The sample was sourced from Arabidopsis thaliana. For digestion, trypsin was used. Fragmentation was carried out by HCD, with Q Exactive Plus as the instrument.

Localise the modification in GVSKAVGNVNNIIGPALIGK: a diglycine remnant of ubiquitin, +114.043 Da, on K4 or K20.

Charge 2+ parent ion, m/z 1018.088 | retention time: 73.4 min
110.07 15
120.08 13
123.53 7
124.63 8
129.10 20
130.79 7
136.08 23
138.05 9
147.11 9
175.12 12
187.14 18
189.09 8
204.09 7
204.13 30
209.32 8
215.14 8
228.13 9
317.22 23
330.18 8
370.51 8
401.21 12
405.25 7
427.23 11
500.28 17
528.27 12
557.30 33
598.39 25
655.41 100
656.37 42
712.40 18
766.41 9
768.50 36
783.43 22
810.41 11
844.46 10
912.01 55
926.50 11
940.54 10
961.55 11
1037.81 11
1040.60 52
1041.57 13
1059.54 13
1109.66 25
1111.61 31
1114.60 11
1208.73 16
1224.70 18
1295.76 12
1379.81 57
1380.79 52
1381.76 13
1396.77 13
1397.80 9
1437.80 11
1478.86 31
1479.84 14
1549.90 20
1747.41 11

The ion evidence from y7+ at 655.41, b6+ at 656.37 and y14+ at 1379.81 matches a modified K4 and not a modification on K20. Site = K4; peptide = GVSK[+114.0429]AVGNVNNIIGPALIGK.

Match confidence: 0.99
Peak labels:
m/z 129.10: a2+
m/z 147.11: y1+
m/z 204.13: y2+
m/z 228.13: internal NI
m/z 317.22: y3+
m/z 330.18: internal SK[+114.0429]
m/z 500.28: internal VSK[+114.0429]A
m/z 557.30: b5+
m/z 598.39: y6+
m/z 655.41: y7+
m/z 656.37: b6+
m/z 768.50: y8+
m/z 810.41: b8-NH3+
m/z 926.50: b9+
m/z 1109.66: y11+
m/z 1208.73: y12+
m/z 1379.81: y14+
m/z 1478.86: y15+
m/z 1549.90: y16+